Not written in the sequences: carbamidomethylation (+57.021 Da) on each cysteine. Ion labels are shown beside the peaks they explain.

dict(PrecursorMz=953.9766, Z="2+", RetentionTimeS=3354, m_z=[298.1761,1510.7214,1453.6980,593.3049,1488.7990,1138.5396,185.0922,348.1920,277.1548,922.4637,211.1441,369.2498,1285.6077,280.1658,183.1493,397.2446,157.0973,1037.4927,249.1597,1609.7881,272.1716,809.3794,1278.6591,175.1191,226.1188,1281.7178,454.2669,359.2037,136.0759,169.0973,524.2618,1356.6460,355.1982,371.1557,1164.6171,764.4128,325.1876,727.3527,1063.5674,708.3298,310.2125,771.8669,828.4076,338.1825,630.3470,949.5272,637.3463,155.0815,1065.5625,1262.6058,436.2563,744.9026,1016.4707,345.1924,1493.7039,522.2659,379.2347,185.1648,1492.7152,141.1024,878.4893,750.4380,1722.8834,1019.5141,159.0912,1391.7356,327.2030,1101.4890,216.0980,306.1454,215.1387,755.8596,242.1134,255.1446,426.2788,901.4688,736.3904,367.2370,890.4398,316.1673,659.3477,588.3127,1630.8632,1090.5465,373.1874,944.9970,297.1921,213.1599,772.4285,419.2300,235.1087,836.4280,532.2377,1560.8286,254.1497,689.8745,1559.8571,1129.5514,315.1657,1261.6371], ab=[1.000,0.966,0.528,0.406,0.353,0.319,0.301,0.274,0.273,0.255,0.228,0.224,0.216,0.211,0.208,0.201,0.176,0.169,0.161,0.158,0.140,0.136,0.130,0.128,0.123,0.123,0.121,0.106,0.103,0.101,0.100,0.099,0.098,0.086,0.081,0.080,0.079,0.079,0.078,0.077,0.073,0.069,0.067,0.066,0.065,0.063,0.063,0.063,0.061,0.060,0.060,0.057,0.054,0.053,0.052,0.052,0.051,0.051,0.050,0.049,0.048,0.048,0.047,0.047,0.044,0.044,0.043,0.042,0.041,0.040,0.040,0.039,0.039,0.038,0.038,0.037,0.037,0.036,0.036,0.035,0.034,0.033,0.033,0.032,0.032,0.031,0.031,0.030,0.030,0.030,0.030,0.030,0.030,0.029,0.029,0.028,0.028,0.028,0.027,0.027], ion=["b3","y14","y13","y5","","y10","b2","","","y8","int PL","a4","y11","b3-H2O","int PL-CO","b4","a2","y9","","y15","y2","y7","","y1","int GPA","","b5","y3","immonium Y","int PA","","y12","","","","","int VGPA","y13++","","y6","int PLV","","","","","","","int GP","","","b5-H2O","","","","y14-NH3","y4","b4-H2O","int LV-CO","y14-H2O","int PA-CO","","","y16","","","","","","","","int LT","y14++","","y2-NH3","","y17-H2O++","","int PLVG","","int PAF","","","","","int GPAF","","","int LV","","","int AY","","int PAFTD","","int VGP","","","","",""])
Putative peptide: SPLVGPAFTDLTDAYSPR, probability 99%
PTMs: none
Elemental formula: C86H131N21O28
Share of listed intensity explained: 69%
Cleavages seen: 16 of 17
Protein match: Purine nucleoside phosphorylase (deoD, Q0RRF7)
Residues: 148-165
Species: Frankia alni
Precursor neutral mass: 1905.939 Da

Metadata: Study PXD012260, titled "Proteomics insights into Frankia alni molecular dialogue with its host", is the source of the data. organism=Frankia alni ACN14a. Sample conditions: strain: ACN14a. Proteins were cut into peptides with trypsin. The instrument was Q Exactive.